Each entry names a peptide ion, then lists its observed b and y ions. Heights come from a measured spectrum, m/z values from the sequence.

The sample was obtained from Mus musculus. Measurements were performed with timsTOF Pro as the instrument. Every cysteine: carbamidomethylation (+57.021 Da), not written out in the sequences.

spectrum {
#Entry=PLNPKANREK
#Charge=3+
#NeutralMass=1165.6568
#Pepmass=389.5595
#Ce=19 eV
309.172,35.6 y5^2
325.187,23.9 b3
421.746,59.5 y7^2
422.240,17.1 b4
478.767,100.0 y8^2
510.783,26.8 b9^2
535.309,71.7 y9^2
546.299,18.1 y4
550.335,9.3 b5
617.337,27.3 y5
745.432,37.5 y6
842.484,49.8 y7
}

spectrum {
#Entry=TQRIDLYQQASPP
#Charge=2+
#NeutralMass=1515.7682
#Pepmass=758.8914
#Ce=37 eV
300.155,70.5 y3
386.215,80.7 b3
499.251,46.6 y5
499.299,92.0 b4
614.326,92.0 b5
627.310,87.5 y6
727.410,100.0 b6
890.473,70.5 b7
1018.532,25.0 b8
}

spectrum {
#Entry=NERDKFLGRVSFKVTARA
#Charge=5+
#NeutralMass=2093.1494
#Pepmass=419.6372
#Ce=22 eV
317.193,28.9 y3
395.696,42.3 b6^2
400.194,33.8 b3
418.241,100.0 y4
480.749,25.9 b8^2
515.221,24.4 b4
517.309,65.7 y5
558.799,27.9 b9^2
596.352,21.9 y11^2
643.316,21.9 b5
645.404,35.3 y6
651.849,35.8 b11^2
652.893,32.8 y12^2
725.383,25.9 b12^2
789.431,30.3 b13^2
790.384,10.9 b6
790.475,10.4 y14^2
903.468,13.9 b7
978.573,21.9 y9
}

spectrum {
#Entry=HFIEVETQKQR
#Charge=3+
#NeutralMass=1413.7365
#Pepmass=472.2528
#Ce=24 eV
431.272,55.6 y3
509.270,100.0 y8^2
527.261,46.5 b4
559.331,50.5 y4
565.812,57.6 y9^2
626.330,58.6 b5
639.346,56.5 y10^2
660.379,74.8 y5
755.372,29.3 b6
789.421,44.4 y6
1017.532,43.4 y8
}

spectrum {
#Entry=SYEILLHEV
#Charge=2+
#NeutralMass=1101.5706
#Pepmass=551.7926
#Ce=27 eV
380.145,46.8 b3
384.188,54.2 y3
493.229,41.5 b4
497.272,41.5 y4
606.313,28.3 b5
610.356,51.7 y5
719.397,18.1 b6
723.440,100.0 y6
852.483,44.9 y7
856.456,34.2 b7
985.499,26.8 b8
1015.546,4.9 y8
}

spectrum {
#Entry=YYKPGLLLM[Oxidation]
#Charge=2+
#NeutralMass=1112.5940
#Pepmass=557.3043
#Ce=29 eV
327.134,38.1 b2
392.221,54.6 y3
455.229,48.5 b3
505.305,46.4 y4
552.282,23.7 b4
562.327,49.5 y5
659.380,70.1 y6
722.387,95.9 b6
787.475,100.0 y7
835.471,95.9 b7
948.555,78.4 b8
950.538,23.7 y8
}

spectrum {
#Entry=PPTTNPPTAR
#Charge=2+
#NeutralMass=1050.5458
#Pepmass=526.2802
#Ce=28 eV
296.160,16.1 b3
397.208,27.8 b4
444.257,4.9 y4
511.251,46.8 b5
541.309,100.0 y5
608.304,37.1 b6
655.352,28.3 y6
756.400,42.4 y7
806.404,25.4 b8
857.448,33.7 y8
954.500,15.6 y9
}